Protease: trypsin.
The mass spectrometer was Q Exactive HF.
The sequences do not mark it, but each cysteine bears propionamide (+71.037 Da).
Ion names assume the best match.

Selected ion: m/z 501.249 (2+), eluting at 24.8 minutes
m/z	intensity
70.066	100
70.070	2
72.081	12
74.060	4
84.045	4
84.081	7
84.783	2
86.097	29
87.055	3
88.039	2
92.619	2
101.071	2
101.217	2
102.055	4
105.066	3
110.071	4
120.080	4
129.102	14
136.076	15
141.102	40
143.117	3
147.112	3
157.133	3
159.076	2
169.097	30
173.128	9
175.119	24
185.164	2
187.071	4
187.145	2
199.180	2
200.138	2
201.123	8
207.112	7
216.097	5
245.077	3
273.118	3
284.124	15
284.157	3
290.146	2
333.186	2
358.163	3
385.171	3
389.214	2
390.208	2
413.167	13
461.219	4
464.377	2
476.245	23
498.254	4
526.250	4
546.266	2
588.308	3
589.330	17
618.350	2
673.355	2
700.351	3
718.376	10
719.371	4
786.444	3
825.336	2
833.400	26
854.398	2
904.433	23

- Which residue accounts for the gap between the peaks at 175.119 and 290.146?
  Peak-to-peak difference 115.027; matches aspartate (D), residue mass 115.027.

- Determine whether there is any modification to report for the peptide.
  No reportable modification.

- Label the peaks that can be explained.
  175.119 y1+, 290.146 y2+, 389.214 y3+, 476.245 y4+, 589.330 y5+, 718.376 y6+, 833.400 y7+, 904.433 y8+, 169.097 b2+, 284.124 b3+, 413.167 b4+, 526.250 b5+, 273.118 y2-NH3+, 141.102 a2+, 385.171 a4+, 498.254 a5+, 159.076 internal AD-CO, 173.128 internal IS-CO, 187.071 internal AD, 201.123 internal IS, 245.077 internal DE, 358.163 internal DEI, 70.066 P immonium, 72.081 V immonium, 84.045 E-H2O immonium, 86.097 L/I immonium, 88.039 D immonium, 102.055 E immonium

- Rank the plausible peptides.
  PADEISVDR, very likely

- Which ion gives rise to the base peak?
  The peak at m/z 70.066 comes from P immonium, that is, the immonium ion of proline.

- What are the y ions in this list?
  y1, y2, y3, y4, y5, y6, y7 and y8.

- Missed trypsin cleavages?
  Zero missed sites.

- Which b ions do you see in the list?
  b2, b3, b4 and b5.